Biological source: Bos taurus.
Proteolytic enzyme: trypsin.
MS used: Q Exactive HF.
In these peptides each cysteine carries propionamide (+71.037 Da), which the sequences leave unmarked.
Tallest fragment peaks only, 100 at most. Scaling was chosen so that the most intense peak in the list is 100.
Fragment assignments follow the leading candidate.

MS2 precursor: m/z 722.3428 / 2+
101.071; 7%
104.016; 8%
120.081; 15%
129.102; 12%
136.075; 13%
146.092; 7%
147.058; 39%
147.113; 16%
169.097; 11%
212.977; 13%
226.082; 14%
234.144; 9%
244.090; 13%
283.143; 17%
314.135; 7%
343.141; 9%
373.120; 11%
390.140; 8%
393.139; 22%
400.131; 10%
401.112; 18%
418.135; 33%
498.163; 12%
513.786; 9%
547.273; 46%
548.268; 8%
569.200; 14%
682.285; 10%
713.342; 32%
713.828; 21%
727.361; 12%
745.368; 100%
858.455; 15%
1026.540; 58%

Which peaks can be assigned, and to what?
ion	m/z
a1	101.071
y1-H2O	129.102
y1	147.113
internal PA	169.097
b2-H2O	226.082
y2	234.144
b2	244.090
internal PSE	314.135
internal CPA	343.141
a3	390.140
b3-H2O	400.131
b3-NH3	401.112
b3	418.135
b4-NH3	498.163
y5	547.273
b5-NH3	569.200
b6-NH3	682.285
parent-H2O²⁺	713.342
parent-NH3²⁺	713.828
y7-H2O	727.361
y7	745.368
y8	858.455
y10	1026.540

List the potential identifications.
QDCPALPTPSESK
P(correct): 0.99
Lower-ranked matches: nothing close

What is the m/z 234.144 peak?
The annotation at m/z 234.144 is y2, which stands for the last 2 residues (SK), charge 1+.

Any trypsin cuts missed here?
It has none.